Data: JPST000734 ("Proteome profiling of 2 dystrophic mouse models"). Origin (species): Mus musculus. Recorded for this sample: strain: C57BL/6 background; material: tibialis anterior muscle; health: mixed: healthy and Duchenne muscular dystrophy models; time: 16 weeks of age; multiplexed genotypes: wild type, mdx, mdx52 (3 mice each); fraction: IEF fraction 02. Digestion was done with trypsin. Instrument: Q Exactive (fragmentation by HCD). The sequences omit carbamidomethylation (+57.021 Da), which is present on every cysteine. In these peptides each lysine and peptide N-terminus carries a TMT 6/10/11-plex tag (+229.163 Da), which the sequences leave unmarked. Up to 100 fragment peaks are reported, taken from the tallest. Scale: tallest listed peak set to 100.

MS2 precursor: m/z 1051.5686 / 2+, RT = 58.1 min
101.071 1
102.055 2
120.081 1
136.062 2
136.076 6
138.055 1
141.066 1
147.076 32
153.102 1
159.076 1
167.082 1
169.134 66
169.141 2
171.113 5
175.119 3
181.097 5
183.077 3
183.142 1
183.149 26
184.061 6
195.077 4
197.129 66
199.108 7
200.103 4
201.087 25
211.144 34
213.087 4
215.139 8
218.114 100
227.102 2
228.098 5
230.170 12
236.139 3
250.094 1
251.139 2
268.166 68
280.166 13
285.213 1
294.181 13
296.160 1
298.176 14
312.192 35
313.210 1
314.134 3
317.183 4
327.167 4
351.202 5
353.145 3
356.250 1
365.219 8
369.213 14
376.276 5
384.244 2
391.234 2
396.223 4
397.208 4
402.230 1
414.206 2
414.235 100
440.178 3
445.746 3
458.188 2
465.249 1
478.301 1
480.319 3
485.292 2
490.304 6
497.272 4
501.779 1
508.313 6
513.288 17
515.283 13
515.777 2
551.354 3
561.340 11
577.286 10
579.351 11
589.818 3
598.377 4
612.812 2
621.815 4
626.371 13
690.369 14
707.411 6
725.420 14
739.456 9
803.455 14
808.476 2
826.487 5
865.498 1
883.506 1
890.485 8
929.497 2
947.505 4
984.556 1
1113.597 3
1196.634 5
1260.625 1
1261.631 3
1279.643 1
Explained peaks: 147.076 y1 +Q | 218.114 y2 +A | 317.183 y3 +V | 414.235 y4 +P | 515.283 y5 +T | 725.420 y7 +PL | 577.286 b3 +M[Oxidation]AE | 690.369 b4 +I | 803.455 b5 +L | 890.485 b6 +S | 947.505 b7 +G | 200.103 y2-H2O | 201.087 y2-NH3 | 396.223 y4-H2O | 397.208 y4-NH3 | 497.272 y5-H2O | 707.411 y7-H2O | 384.244 b2-CH4SO | 513.288 b3-CH4SO | 626.371 b4-CH4SO | 739.456 b5-CH4SO | 826.487 b6-CH4SO | 883.506 b7-CH4SO | 929.497 b7-H2O | 984.556 b8-CH4SO | 1113.597 b9-CH4SO | 1260.625 b10-H2O | 268.166 int. PVA | 280.166 int. TVP-H2O | 294.181 int. PLT-H2O | 298.176 int. TVP | 312.192 int. PLT | 369.213 int. TPVA | 508.313 int. PLTPV | 579.351 int. PLTPVA | 101.071 Imm-Q | 102.055 Imm-E | 230.170 tag ion
Sequence: M[Oxidation]AEILSGTETVPLTPVAQ
Match probability: 99%
Modified residues: oxidation on M1; Calculated monoisotopic mass: 2101.1180 Da; Share of listed intensity explained: 62%; Protein match: Titin (Ttn, A2ASS6); Residues: 33703-33720; Taxon: Mus musculus; Peptide ends: one end was not made by the enzyme; Residues the ladder does not order: M1-E3, T8-V11, P12-L13